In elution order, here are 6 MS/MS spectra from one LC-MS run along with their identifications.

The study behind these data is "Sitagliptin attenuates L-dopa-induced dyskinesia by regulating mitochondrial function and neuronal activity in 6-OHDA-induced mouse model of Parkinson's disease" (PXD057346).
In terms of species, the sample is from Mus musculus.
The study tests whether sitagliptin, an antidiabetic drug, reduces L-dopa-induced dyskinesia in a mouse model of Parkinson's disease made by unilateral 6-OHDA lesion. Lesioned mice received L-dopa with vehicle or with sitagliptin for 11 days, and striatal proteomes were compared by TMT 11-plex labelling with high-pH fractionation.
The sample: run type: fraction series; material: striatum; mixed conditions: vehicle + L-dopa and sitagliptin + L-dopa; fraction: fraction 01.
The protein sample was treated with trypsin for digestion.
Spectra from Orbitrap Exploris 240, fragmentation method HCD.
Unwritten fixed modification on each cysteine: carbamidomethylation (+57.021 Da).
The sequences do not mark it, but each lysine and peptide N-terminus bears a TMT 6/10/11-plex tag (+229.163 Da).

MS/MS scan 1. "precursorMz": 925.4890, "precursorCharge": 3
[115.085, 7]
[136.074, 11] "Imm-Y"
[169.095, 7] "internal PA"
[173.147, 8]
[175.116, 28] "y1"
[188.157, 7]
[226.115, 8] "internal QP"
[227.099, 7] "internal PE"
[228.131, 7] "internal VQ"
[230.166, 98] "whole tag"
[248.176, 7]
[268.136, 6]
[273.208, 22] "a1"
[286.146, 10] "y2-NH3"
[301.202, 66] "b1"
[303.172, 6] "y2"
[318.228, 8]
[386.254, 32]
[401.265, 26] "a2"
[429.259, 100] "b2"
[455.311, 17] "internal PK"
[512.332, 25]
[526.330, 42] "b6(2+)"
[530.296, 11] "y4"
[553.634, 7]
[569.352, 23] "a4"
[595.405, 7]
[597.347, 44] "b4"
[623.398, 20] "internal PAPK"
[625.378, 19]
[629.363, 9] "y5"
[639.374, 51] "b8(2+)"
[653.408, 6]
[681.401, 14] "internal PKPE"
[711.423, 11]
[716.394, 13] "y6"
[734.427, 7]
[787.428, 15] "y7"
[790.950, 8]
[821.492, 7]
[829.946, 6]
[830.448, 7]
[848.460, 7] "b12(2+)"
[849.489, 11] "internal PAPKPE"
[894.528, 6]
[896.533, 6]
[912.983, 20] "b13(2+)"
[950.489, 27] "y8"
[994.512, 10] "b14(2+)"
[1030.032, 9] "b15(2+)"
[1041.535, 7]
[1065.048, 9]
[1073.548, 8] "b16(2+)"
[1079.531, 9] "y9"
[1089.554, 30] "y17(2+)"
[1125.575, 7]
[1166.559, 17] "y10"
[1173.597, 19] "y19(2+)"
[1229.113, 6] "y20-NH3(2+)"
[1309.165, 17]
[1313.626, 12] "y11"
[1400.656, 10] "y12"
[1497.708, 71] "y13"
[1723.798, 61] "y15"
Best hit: AQPAPKPEPSFSEYASVQVQR (99%)
Mods: only the fixed ones
Error: -12.7 ppm
Share of listed intensity explained: 81%
Backbone bonds with an ion: 16 of 20
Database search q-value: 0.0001
Measured neutral mass: 2773.445 Da

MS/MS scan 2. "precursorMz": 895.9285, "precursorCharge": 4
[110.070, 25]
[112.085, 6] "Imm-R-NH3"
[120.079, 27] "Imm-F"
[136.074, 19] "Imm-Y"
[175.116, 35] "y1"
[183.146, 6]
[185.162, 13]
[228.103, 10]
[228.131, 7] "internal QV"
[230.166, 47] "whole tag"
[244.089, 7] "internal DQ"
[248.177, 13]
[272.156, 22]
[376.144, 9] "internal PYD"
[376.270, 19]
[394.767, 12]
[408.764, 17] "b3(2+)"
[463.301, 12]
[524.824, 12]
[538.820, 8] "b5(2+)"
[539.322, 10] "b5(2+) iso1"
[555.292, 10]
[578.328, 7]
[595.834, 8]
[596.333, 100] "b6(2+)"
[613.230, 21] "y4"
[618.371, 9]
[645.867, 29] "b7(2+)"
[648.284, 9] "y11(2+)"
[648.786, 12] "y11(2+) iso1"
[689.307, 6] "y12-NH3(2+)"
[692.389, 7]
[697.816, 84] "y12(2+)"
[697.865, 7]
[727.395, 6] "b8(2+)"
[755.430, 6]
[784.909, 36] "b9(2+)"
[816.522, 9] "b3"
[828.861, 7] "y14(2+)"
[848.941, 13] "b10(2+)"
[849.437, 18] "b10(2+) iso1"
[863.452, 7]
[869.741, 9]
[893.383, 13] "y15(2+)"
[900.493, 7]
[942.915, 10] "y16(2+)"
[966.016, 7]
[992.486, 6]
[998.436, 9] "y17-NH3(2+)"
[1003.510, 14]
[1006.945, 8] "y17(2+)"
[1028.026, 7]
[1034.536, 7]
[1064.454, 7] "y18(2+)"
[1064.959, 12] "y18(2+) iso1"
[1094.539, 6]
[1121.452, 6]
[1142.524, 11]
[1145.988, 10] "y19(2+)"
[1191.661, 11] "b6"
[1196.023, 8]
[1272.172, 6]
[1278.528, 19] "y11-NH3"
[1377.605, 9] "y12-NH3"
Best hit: KTQPYDVYDQVEFDVPIGSRGDCYDR (99%)
Mods: only the fixed ones
Error: -13.9 ppm
Share of listed intensity explained: 69%
Backbone bonds with an ion: 13 of 25
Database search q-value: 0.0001
Organism: Mus musculus
Measured neutral mass: 3579.685 Da

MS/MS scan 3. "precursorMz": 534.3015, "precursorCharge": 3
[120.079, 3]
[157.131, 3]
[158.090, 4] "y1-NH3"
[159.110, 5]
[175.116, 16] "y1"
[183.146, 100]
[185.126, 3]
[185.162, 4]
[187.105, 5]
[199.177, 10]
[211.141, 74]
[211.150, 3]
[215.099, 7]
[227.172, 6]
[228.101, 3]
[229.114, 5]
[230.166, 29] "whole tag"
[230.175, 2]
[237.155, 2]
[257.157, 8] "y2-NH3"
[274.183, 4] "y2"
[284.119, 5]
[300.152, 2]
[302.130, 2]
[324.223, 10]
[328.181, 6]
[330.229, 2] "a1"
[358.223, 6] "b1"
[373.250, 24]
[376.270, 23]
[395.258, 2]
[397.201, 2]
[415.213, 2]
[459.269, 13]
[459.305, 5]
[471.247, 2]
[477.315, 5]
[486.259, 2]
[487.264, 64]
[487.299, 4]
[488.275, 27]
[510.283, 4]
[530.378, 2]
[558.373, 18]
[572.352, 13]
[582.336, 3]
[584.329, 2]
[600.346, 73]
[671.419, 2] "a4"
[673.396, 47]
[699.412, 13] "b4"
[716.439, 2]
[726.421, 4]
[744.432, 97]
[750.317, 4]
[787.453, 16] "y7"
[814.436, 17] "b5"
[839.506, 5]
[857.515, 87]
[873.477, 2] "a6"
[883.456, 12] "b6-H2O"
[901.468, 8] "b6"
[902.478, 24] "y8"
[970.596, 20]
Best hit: QLDLDSILAEVR (90%)
Mods: only the fixed ones
Error: -13.0 ppm
Share of listed intensity explained: 17%
Backbone bonds with an ion: 6 of 11
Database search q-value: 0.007
Organism: Mus musculus
Measured neutral mass: 1599.883 Da

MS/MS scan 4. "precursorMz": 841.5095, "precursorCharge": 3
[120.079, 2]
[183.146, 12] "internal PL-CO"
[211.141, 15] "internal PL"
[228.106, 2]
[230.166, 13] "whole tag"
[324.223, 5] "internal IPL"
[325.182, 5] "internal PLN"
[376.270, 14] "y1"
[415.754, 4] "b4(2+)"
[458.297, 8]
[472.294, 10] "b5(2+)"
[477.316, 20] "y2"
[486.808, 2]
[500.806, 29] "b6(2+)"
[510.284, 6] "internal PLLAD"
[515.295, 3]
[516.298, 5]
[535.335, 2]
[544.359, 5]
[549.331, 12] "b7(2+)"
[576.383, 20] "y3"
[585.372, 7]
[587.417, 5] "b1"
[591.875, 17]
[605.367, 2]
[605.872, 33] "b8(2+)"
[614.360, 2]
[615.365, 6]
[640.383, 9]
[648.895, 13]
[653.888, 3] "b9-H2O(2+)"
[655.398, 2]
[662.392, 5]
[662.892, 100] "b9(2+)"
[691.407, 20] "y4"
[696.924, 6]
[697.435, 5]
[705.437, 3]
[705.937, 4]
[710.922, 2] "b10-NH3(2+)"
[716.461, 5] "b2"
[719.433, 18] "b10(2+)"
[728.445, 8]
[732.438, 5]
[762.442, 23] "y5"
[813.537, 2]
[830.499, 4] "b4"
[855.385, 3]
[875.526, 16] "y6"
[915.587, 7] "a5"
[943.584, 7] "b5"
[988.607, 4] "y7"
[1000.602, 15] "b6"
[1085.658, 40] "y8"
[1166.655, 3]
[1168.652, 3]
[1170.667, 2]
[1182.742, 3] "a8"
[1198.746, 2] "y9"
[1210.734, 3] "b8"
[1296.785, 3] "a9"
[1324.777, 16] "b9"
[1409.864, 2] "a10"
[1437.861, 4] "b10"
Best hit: KEGGLGPLNIPLLADVTK (99%)
Mods: only the fixed ones
Error: -15.3 ppm
Share of listed intensity explained: 79%
Backbone bonds with an ion: 16 of 17
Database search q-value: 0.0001
Organism: Mus musculus
Measured neutral mass: 2521.507 Da

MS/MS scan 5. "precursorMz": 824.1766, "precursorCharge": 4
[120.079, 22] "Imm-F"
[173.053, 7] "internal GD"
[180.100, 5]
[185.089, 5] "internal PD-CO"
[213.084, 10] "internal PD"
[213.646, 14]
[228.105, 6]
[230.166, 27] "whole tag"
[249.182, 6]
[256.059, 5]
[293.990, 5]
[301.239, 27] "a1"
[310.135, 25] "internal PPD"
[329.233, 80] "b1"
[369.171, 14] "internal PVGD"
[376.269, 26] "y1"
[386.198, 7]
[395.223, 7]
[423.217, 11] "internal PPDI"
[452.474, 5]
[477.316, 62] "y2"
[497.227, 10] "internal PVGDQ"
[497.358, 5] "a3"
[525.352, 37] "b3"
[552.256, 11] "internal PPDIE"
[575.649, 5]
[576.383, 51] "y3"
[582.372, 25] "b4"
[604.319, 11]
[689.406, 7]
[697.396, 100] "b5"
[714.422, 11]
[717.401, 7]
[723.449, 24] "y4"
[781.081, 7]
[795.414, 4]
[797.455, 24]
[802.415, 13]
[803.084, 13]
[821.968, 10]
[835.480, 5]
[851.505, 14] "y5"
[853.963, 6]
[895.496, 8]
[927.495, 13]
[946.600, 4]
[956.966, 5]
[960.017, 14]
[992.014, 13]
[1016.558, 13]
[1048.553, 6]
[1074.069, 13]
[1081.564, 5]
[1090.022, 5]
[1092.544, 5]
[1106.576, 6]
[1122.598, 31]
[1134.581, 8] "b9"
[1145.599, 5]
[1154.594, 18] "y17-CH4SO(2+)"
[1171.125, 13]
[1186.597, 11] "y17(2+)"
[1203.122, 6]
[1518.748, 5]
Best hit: VPVGDQPPDIEFQIRDM(ox)LM(ox)QFVTK (90%)
Mods: oxidation on M17 and oxidation on M19
Error: -14.2 ppm
Share of listed intensity explained: 64%
Backbone bonds with an ion: 11 of 23
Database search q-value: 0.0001
Organism: Mus musculus
Measured neutral mass: 3292.677 Da

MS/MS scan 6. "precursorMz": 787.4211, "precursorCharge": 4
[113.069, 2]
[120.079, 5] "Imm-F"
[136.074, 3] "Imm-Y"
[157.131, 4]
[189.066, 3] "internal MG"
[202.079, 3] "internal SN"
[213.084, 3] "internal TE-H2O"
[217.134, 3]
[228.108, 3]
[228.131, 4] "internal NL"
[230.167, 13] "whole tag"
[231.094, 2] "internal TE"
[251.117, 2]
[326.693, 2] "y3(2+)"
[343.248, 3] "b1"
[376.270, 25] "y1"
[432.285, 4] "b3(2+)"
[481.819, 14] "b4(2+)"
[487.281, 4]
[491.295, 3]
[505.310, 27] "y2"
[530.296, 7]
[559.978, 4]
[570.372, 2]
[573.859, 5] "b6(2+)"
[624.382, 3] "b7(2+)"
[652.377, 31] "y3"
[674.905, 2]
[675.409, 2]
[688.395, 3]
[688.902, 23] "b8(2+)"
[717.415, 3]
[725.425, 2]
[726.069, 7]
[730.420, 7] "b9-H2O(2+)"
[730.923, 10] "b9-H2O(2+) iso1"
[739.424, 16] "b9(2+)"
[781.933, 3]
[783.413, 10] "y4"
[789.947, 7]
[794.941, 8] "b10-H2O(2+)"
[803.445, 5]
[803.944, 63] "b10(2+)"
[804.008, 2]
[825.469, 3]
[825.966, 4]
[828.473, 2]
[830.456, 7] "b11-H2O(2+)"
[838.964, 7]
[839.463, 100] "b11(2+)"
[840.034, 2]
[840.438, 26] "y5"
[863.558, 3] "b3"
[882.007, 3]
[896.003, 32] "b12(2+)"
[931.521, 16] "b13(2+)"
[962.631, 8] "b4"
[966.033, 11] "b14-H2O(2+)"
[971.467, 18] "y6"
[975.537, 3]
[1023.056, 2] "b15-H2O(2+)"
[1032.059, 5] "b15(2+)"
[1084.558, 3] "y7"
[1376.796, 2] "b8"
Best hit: IYKVPSTETEALASNLMGMFEK (99%)
Mods: only the fixed ones
Error: -14.6 ppm
Share of listed intensity explained: 84%
Backbone bonds with an ion: 18 of 21
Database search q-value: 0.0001
Organism: Mus musculus
Measured neutral mass: 3145.655 Da